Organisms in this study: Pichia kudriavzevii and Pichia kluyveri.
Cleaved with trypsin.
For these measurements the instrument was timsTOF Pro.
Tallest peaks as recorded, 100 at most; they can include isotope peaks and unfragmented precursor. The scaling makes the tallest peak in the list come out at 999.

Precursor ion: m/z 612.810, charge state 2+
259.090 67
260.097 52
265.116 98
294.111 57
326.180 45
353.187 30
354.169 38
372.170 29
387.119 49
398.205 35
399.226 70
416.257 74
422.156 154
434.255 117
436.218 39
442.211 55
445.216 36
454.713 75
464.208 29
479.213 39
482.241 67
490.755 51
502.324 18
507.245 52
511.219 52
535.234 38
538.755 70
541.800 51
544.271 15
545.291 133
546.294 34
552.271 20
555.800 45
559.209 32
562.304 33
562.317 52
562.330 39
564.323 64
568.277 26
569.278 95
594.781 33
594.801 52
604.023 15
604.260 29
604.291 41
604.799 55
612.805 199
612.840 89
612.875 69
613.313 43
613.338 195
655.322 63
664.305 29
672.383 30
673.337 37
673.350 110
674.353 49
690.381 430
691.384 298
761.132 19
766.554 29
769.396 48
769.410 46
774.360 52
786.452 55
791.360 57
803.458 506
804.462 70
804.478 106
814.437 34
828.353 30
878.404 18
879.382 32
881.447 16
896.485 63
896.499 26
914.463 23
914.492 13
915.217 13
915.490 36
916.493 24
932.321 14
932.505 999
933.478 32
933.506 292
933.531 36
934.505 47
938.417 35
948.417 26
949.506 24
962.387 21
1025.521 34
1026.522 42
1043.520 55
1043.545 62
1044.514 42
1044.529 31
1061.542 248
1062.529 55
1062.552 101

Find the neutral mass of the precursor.
Neutral mass = 2 × (m/z − 1.00728) = 1223.605 Da.

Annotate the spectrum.
mz,ion
434.255,y4+
562.317,y5+ +Q
690.381,y6+ +Q
803.458,y7+ +L
932.505,y8+ +E
1061.542,y9+ +E
422.156,b3+ +YEE
535.234,b4+ +L
791.360,b6+ +QQ
878.404,b7+ +S
416.257,y4-H2O+
545.291,y5-NH3+
673.350,y6-NH3+
914.492,y8-H2O+
915.490,y8-NH3+
1043.545,y9-H2O+
265.116,a2+
507.245,a4+
604.291,p-NH3++
612.805,p++
259.090,internal-EE
546.294,y5-NH3+ isotope
613.313,p++ isotope
674.353,y6-NH3+ isotope
691.384,y6+ isotope
804.462,y7+ isotope
916.493,y8-NH3+ isotope
933.506,y8+ isotope
934.505,y8+ 2nd isotope
1062.552,y9+ isotope

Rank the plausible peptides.
YEELQQSSLK
Certainty: 99%

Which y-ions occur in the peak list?
y4, y5, y6, y7, y8 and y9.

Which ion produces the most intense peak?
m/z 932.505 = y8+; the last 8 residues (ELQQSSLK), charge 1+.

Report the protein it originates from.
Hsp70 family ATPase (DAPK24_038850, A0AAV5R7L8, Pichia kluyveri), residues 614 to 623.

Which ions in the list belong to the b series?
b3, b4, b6 and b7.